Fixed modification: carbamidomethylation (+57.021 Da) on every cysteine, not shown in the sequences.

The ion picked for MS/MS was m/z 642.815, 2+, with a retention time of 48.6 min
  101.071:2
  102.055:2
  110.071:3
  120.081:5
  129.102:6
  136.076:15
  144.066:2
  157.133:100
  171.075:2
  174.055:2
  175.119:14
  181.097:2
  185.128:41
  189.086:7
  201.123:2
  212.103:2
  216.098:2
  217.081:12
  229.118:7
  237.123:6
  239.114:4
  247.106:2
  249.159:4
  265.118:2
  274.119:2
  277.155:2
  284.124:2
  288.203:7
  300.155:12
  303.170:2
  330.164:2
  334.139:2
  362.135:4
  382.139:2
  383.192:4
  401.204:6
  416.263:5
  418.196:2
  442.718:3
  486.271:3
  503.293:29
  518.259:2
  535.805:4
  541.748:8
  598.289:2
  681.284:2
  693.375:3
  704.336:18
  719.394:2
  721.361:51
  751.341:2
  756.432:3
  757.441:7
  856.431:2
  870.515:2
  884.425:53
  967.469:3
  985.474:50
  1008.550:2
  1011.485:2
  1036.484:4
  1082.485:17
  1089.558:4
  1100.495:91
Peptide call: ALDTYW(diox)SQLR
ID confidence: 90%
Molecular formula: C57H85N15O19
Theoretical neutral mass: 1283.6146 Da
Matched intensity: 86%
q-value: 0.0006
Source protein: Pyruvate carboxylase (SMACR_05967, A0A8S8ZUM7)
Order not shown by the fragments: A1-L2
Assigned peaks: 101.071 Imm-Q | 136.076 Imm-Y | 157.133 a2 | 175.119 y1 | 185.128 b2 | 189.086 internal-DT-CO | 201.123 internal-LD-CO | 216.098 internal-SQ | 217.081 internal-DT | 229.118 internal-LD | 237.123 internal-TY-CO | 247.106 internal-TY-H2O | 265.118 internal-TY | 288.203 y2 | 300.155 b3 | 330.164 internal-LDT | 382.139 internal-YW(diox) | 383.192 b4-H2O | 401.204 b4 | 416.263 y3 | 442.718 y6²⁺ | 486.271 y4-NH3 | 503.293 y4 | 541.748 y8-H2O²⁺ | 598.289 y9-H2O²⁺ | 704.336 y5-NH3 | 721.361 y5 | 884.425 y6 | 967.469 y7-H2O | 985.474 y7 | 1082.485 y8-H2O | 1100.495 y8

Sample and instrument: Taxonomy: Sordaria macrospora. The proteins were cleaved with trypsin.